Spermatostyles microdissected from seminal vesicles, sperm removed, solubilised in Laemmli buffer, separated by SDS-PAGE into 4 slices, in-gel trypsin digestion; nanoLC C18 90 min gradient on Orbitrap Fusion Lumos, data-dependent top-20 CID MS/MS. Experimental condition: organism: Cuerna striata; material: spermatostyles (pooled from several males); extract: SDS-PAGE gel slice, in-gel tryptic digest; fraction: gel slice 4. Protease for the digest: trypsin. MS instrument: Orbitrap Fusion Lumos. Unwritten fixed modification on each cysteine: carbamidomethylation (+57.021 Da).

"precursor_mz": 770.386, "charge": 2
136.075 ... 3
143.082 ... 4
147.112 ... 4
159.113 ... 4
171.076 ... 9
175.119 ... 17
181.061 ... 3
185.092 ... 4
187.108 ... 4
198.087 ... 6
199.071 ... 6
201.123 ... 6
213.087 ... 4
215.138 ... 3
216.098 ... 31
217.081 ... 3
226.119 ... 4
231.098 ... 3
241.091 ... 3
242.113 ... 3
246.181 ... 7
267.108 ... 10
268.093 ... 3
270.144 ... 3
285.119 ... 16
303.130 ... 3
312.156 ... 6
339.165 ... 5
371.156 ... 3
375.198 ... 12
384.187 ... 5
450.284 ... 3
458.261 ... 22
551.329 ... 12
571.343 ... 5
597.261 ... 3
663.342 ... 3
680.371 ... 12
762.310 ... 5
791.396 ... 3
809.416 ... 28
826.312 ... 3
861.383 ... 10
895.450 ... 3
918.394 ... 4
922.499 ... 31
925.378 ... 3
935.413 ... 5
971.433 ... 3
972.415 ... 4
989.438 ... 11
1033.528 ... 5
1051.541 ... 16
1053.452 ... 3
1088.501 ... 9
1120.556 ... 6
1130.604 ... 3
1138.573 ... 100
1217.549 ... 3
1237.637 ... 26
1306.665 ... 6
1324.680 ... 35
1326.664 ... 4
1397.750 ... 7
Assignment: NTSVSEIEETFKR [99%]
Modified residues: none | Molecular formula: C65H106N18O25 | Calculated mass: 1538.7577 Da | Share of listed intensity explained: 69% | Bonds covered: 10 of 12 | From protein: V-type proton ATPase subunit F (g.17760, A0A1B6F8V0) | Protein positions: 46-58
Identified fragments: 159.113 -> internal SV-CO, 175.119 -> y1, 187.108 -> internal SV, 198.087 -> b2-H2O, 199.071 -> b2-NH3, 213.087 -> internal ET-H2O, 216.098 -> b2, 217.081 -> internal SE, 231.098 -> internal ET, 285.119 -> b3-H2O, 303.130 -> b3, 384.187 -> b4-H2O, 450.284 -> y3, 551.329 -> y4, 663.342 -> y5-NH3, 680.371 -> y5, 809.416 -> y6, 922.499 -> y7, 971.433 -> b9-H2O, 972.415 -> b9-NH3, 989.438 -> b9, 1033.528 -> y8-H2O, 1051.541 -> y8, 1120.556 -> y9-H2O, 1138.573 -> y9, 1237.637 -> y10, 1306.665 -> y11-H2O, 1324.680 -> y11